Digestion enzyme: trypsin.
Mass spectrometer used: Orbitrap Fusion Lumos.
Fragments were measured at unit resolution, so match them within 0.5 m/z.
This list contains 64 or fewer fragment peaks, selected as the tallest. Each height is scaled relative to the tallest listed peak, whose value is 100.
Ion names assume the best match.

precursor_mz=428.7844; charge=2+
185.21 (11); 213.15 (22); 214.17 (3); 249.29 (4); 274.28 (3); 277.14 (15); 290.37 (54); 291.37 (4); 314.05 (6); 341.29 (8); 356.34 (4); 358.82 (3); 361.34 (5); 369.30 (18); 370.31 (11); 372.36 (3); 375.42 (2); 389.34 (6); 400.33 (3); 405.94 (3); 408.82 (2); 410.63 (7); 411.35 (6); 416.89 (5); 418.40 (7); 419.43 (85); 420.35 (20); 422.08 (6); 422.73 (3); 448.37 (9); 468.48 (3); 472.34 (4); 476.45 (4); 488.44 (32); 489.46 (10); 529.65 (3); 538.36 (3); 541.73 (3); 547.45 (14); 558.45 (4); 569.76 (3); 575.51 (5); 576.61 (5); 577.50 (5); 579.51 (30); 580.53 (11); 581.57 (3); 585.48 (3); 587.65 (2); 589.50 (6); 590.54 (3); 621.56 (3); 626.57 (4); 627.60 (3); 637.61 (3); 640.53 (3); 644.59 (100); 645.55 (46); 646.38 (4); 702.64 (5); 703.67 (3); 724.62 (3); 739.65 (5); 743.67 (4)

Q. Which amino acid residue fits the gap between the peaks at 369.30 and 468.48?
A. Gap 99.18: valine (V), residue mass 99.07.

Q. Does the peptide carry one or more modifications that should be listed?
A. No modifications to list.

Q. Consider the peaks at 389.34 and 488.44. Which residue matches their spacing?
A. Gap 99.10: valine (V), residue mass 99.07.

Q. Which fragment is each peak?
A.
- y3 +TLR, 389.34
- y4 +V, 488.44
- y6 +GV, 644.59
- b2 +IV, 213.15
- b4 +GV, 369.30
- b5 +V, 468.48
- y6-H2O, 626.57
- a2, 185.21
- a4, 341.29
- precursor-H2O^2+, 419.43
- y4 isotope, 489.46
- y6 isotope, 645.55

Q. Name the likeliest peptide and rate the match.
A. IVGVVTLR
Chance of being right: 0.99

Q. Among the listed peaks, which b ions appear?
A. b2, b4 and b5.

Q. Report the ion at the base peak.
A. Peak at m/z 644.59, assigned y6: the last 6 residues (GVVTLR), charge 1+.